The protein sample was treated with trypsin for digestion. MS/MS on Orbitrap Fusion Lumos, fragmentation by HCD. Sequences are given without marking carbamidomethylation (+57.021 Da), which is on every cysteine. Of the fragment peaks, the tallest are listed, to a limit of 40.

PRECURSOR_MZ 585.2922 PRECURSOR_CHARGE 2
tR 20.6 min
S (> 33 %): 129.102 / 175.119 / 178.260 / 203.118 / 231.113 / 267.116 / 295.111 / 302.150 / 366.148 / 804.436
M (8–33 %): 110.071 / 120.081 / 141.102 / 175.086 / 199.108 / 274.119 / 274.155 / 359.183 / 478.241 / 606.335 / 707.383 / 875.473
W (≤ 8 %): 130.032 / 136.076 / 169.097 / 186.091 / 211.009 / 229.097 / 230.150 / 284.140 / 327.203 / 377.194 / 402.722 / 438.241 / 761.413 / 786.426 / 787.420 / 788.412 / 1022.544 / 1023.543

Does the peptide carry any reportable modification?
Yes, the peptide carries oxidation on M1 and oxidation on W8.

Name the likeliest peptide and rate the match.
M(ox)FAPTKTW(ox)R, 90%

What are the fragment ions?
120.081 = imm F, 141.102 = int(AP-CO), 169.097 = int(AP), 175.119 = y1, 199.108 = int(PT), 230.150 = int(TK), 231.113 = b2-CH4SO, 267.116 = a2, 295.111 = b2, 302.150 = b3-CH4SO, 327.203 = int(PTK), 359.183 = y2-H2O, 366.148 = b3, 377.194 = y2, 402.722 = y6(2+), 438.241 = y7(2+), 478.241 = y3, 606.335 = y4, 707.383 = y5, 786.426 = y6-H2O, 804.436 = y6, 875.473 = y7, 1022.544 = y8, 1023.543 = y8 M+1

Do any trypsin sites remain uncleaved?
1, located after K6.

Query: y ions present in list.
y1, y2, y3, y4, y5, y6, y7 and y8.